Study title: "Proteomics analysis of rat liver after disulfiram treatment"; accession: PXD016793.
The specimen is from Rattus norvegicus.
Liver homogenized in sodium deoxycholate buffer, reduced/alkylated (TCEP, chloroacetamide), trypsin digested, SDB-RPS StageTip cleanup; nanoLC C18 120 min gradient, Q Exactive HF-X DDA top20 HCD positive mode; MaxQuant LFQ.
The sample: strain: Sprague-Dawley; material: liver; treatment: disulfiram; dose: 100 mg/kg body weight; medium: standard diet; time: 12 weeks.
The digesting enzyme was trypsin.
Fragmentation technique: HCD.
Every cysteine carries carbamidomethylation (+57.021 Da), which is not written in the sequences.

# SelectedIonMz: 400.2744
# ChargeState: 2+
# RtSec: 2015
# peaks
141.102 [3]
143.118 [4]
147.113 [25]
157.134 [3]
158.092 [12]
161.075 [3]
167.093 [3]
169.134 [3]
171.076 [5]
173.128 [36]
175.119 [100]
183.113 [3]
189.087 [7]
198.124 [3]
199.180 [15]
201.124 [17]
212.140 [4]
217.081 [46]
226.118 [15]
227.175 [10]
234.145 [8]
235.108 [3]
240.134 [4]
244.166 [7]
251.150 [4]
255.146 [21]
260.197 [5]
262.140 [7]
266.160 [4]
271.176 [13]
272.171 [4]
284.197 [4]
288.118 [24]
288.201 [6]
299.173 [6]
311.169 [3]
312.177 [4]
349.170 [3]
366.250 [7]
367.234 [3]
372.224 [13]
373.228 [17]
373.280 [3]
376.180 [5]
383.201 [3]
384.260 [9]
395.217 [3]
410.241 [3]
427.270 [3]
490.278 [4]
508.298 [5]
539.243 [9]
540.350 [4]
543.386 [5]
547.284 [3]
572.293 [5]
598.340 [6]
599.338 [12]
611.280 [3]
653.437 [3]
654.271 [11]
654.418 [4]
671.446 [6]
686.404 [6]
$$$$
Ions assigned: 147.113 -> y1, 240.134 -> b2-NH3, 260.197 -> y2, 311.169 -> b3-NH3, 373.280 -> y3, 410.241 -> b4-NH3, 427.270 -> b4, 540.350 -> b5, 543.386 -> y5, 653.437 -> b6, 654.418 -> y6-NH3, 671.446 -> y6
Candidates:
1. KQAVLLK, probable
Modified residues: none
Elemental formula: C37H70N10O9
Precursor mass error: +1.9 ppm
Explained intensity: 11%
Bond coverage: 5 of 6
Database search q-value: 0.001
Species: Rattus norvegicus
Order taken from the database: A3-V4